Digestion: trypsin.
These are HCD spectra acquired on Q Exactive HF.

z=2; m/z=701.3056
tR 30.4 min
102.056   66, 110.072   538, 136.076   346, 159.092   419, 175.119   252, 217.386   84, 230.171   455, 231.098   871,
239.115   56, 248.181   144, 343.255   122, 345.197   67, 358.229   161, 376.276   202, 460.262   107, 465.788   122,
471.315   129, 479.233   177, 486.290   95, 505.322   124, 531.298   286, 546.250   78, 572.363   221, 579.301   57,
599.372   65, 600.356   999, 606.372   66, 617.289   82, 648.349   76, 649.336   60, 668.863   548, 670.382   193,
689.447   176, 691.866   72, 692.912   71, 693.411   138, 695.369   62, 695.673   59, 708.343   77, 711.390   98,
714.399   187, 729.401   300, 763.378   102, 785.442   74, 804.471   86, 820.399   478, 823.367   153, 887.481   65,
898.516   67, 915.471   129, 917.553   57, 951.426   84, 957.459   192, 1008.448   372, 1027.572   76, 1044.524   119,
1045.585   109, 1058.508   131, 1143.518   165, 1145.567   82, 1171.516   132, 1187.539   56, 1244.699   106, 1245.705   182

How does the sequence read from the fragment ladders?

Precursor m/z = 701.3056, charge = 2+, neutral mass = 1400.597 Da.

b series read N-terminus first; origin at a proton (1.007):
b1 345.197: +344.190 = D with the terminal +229.16
b3 579.301: +234.104 = a mass that would fit A + Y, or F + S, or H + P
b4 708.343: +129.042 = E
b5 823.367: +115.024 = D
b6 951.426: +128.059 = Q
b7 1008.448: +57.022 = G
b8 1171.516: +163.068 = Y
Delta mass, final b ion to full peptide (MH+ minus water): 212.08 = a mass that would fit D + P

That gives (tmt)-D[gap 234.104]EDQGY[gap 212.08]; these steps do not settle the rest.

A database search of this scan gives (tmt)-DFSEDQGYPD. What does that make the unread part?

FS accounts for the 234.104 gap (calc. 234.100).
PD accounts for the 212.08 gap (calc. 212.080).
Peptide mass: 1400.593 Da (calculated).

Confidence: 99%
Interpreted peaks: 231.098 = y2; 345.197 = b1; 579.301 = b3; 708.343 = b4; 823.367 = b5; 951.426 = b6; 1008.448 = b7; 1171.516 = b8; 1143.518 = a8; 102.056 = E immonium; 136.076 = Y immonium; 230.171 = whole tag